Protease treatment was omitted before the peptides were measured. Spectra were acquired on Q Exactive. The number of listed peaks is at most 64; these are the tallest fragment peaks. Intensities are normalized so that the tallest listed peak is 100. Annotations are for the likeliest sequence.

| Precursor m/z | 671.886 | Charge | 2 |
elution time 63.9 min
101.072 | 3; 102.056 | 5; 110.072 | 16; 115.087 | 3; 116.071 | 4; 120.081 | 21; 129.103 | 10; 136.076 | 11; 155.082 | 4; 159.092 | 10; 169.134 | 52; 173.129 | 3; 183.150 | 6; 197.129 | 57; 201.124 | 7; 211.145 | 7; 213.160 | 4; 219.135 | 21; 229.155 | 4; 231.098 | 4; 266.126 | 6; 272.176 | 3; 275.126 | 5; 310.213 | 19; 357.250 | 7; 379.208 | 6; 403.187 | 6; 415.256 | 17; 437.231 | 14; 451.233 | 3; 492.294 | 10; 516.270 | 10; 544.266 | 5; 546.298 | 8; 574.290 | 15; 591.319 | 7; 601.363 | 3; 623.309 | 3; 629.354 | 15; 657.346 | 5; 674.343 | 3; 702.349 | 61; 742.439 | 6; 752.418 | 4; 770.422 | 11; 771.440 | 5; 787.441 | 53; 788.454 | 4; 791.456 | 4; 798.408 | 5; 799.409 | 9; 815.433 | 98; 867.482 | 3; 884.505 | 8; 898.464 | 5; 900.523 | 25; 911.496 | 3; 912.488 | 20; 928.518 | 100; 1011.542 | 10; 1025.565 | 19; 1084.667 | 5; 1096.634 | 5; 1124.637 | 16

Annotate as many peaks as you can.
928.518,b7
815.433,b6
702.349,b5
197.129,internal PV
787.441,a6
169.134,internal PV-28
900.523,a7
219.135,y2
1025.565,b8
310.213,internal IPV
415.256,y4
110.072,immonium H
1124.637,b9
574.290,b4
437.231,b3
516.270,internal LHHQ
159.092,immonium W
492.294,internal HQII
546.298,a4
201.124,y2-18
211.145,internal IP
183.150,internal IP-28
266.126,internal HQ
379.208,internal HQI
403.187,internal HHQ
275.126,internal HH
798.408,b6-17
213.160,internal VL
911.496,b7-17
272.176,a2
101.072,immonium Q

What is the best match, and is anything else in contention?
WLHHQIIPVLS
Certainty: almost certain

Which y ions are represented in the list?
y2 and y4.